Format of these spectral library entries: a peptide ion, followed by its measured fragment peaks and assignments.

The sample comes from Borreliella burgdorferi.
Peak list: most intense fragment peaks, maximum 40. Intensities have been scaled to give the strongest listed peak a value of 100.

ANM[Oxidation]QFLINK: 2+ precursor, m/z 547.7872
84.045 24 immonium Q-NH3
84.081 42 immonium K-NH3
86.097 68 immonium L/I
87.055 13 immonium N
110.071 14
120.081 24 immonium F
129.102 100 y1-H2O
130.086 23 y1-NH3
136.076 15
141.066 12
147.113 41 y1
169.061 21 b2-NH3
186.087 27 b2
226.119 27
234.145 17
244.130 29 y2-NH3
261.156 96 y2
269.125 14 b3-CH4SO
276.102 15 M[Oxidation]Q internal
333.123 20 b3
374.241 45 y3
380.157 12
389.219 12 QFL internal
423.170 13 M[Oxidation]QF internal
453.232 12
487.325 32 y4
496.253 12
497.255 13
498.762 11
591.224 12 b5-NH3
609.336 16
610.339 20
634.393 44 y5
724.364 13
725.366 21
745.426 20 y6-NH3
762.451 29 y6
822.418 42
845.489 15 y7-CH4SO
909.486 17 y7
Confidence: confident

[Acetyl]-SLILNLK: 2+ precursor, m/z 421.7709
74.060 1
84.081 4 immonium K-NH3
86.097 100 immonium L/I
87.056 2 immonium N
120.081 2
129.103 9 y1-H2O
130.087 7 y1-NH3
136.076 1
147.113 14 y1
178.214 2
181.098 19
183.113 1
187.144 12
197.129 5
199.181 7 LI-CO internal
200.140 8 LN-CO internal
215.139 11 a2
225.124 6 b2-H2O
227.176 5 LI internal
228.135 22 LN internal
242.186 2 y2-H2O
243.134 14 b2
260.197 15 y2
294.182 3
313.224 1
328.224 3 a3
341.219 21 ILN internal
356.219 4 b3
357.215 8 y3-NH3
362.243 2
374.241 22 y3
390.754 10
407.267 2
426.309 4
454.304 2 LILN internal
470.299 2 y4-NH3
487.325 53 y4
521.310 4
583.381 1 y5-NH3
600.409 49 y5
Confidence: confident